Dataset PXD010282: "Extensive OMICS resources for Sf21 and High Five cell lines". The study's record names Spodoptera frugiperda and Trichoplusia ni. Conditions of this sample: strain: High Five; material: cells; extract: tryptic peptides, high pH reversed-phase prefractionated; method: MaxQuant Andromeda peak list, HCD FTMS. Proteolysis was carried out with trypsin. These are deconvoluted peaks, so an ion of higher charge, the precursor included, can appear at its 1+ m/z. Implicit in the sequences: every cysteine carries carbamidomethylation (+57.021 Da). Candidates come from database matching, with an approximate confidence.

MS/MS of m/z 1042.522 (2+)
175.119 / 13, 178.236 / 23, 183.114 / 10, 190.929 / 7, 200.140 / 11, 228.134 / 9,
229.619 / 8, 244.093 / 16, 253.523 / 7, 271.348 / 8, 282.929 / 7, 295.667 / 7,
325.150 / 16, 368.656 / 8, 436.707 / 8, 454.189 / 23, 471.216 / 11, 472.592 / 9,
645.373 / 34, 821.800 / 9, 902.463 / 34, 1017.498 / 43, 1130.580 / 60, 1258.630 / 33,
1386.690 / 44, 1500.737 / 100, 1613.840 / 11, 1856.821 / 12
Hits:
- QVNELNQQLDQESGNVLR (99%)
Mods: none
Chemical formula: C85H142N28O33
Monoisotopic mass: 2083.0294 Da
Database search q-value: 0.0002
Protein match: Structural maintenance of chromosomes protein (LOC113492451, A0A7E5VBM4)
Position in protein: 280-297
Species: Trichoplusia ni
Order not fixed by the main ion series: Q1-V2, N3-E4, Q11-E12, S13-L17
Interpreted peaks:
y1 +R	175.119
y6	645.373
y8 +QE	902.463
y9 +D	1017.498
y10 +L	1130.580
y11 +Q	1258.630
y12 +Q	1386.690
y13 +N	1500.737
y14 +L	1613.840
b2 +QV	228.134
b4 +NE	471.216
b3-NH3	325.150
b4-NH3	454.189
a2	200.140
internal NE	244.093